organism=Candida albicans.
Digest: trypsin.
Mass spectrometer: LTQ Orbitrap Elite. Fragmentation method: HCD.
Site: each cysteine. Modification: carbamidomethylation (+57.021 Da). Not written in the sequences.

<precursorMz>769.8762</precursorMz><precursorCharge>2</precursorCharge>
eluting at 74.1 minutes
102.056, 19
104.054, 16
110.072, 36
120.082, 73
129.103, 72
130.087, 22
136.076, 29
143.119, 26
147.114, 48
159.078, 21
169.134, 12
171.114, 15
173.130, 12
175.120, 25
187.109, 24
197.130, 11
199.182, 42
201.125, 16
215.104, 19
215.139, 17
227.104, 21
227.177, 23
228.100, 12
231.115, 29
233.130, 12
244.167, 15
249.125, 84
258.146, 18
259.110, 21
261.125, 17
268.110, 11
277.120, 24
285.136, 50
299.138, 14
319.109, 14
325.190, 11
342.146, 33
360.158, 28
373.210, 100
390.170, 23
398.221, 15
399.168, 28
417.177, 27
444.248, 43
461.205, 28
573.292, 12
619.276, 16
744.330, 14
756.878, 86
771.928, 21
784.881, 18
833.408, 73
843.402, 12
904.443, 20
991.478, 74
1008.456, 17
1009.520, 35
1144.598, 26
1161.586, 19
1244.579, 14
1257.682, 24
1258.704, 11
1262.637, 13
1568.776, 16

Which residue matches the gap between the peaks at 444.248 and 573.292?
The distance between the peaks is 129.044, which fits the residue mass of glutamate (E), 129.043.

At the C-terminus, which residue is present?
Lysine (K).

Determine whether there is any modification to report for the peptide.
No, none.

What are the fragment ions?
y1 +K (147.114); y3 +PE (373.210); y4 +A (444.248); y5 +E (573.292); y7 +PY (833.408); y8 +A (904.443); y9 +S (991.478); y11 +GI (1161.586); y12 +T (1262.637); b2 +EF (277.120); y1-H2O (129.103); y1-NH3 (130.087); y2-H2O (258.146); b2-H2O (259.110); b3-H2O (360.158); b4-H2O (417.177); a1 (102.056); a2 (249.125); int GI-CO (143.119); int TG (159.078); int GI (171.114); int IS-CO (173.130); int IS (201.125); int PE (227.104); int PY-CO (233.130); int PY (261.125); int PYE (390.170); int APYE (461.205); immonium F (120.082); immonium Y (136.076)

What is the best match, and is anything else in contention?
EFTGISAPYEAPEK
Estimated probability: 99%
Other possibilities: none found

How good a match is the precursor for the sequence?
Calculated m/z 769.8723 implies an error of +5.1 ppm.

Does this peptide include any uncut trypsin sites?
There are none.